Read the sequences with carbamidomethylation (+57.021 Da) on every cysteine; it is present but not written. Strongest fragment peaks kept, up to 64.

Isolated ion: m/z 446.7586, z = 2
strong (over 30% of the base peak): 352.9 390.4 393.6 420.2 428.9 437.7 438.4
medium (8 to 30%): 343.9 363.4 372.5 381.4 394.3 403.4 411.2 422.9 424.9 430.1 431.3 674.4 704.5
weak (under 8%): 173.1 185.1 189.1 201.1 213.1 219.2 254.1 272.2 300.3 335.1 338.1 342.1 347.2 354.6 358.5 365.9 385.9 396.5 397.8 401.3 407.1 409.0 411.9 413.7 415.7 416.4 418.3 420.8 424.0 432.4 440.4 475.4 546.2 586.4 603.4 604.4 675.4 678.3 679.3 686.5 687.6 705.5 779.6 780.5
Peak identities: 219.2 -> y2, 347.2 -> y3, 475.4 -> y4, 603.4 -> y5, 704.5 -> y6, 352.9 -> y6++, 403.4 -> y7++, 189.1 -> b2, 418.3 -> b4, 546.2 -> b5, 674.4 -> b6, 381.4 -> b7++, 201.1 -> y2-H2O, 586.4 -> y5-NH3, 686.5 -> y6-H2O, 343.9 -> y6-H2O++, 394.3 -> y7-H2O++, 272.2 -> b3-H2O, 437.7 -> p-H2O++, 604.4 -> y5 iso1, 675.4 -> b6 iso1, 705.5 -> y6 iso1
Match: STTQKKSL, 99%
Mods: none
Monoisotopic mass: 891.5025 Da
Precursor error: +0.1 ppm
Intensity explained: 43%
Backbone bonds with an ion: 7 of 7
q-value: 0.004
Species: Homo sapiens

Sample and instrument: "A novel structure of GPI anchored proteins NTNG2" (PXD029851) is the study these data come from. Biological source: Homo sapiens. Sample conditions: strain: Expi293F; material: purified protein from PI-PLC-released cell supernatant; genotype: transient expression of HA-NTNG2; extract: HA affinity purification, in-gel chymotrypsin digest. The proteins were cleaved with chymotrypsin. The data come from LTQ Orbitrap Velos. Fragment masses are of low resolution, good to about 0.5 m/z.